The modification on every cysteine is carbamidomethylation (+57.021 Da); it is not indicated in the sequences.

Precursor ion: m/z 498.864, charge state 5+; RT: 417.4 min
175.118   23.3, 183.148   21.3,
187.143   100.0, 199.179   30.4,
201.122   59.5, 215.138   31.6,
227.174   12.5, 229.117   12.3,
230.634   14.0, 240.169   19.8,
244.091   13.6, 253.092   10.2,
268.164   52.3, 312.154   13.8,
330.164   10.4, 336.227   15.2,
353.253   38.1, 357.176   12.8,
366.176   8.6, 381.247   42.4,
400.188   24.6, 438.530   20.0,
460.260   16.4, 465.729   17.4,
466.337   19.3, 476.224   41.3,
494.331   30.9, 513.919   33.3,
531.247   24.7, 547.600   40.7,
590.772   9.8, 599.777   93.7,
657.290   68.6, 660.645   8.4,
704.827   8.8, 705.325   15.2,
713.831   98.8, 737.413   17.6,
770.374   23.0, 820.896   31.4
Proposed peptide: GPILLQDITLIDHMAHFDRER
Match confidence: firm
Mods: none; Formula: C110H176N32O32S; Share of listed intensity explained: 96%; Backbone bonds with an ion: 13 of 20; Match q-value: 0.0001; Observed mass: 2489.284 Da; Residues whose order the peaks leave open: G1-I3, Q6-D7, A15-D18, R19-E20
Matched peaks: {"175.118": "y1", "460.260": "y3", "230.634": "y3++", "465.729": "y7++", "531.247": "y8++", "599.777": "y9++", "400.188": "y9+++", "657.290": "y10++", "438.530": "y10+++", "713.831": "y11++", "476.224": "y11+++", "770.374": "y12++", "513.919": "y12+++", "820.896": "y13++", "547.600": "y13+++", "268.164": "b3", "381.247": "b4", "494.331": "b5", "737.413": "b7", "705.325": "y5-NH3", "590.772": "y9-H2O++", "704.827": "y11-H2O++", "240.169": "a3", "353.253": "a4", "466.337": "a5", "187.143": "int IT-CO", "199.179": "int IL-CO", "201.122": "int DI-CO", "215.138": "int IT", "227.174": "int IL", "229.117": "int DI", "244.091": "int QD", "253.092": "int DH", "312.154": "int DIT-H2O", "330.164": "int DIT", "357.176": "int LQD", "366.176": "int IDH"}

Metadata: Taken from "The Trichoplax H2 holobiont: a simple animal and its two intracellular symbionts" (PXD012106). Biological source: Trichoplax sp. H2. Conditions of this sample: material: whole animals. Enzyme used for proteolysis: trypsin. How were the spectra acquired? On Q Exactive, using HCD.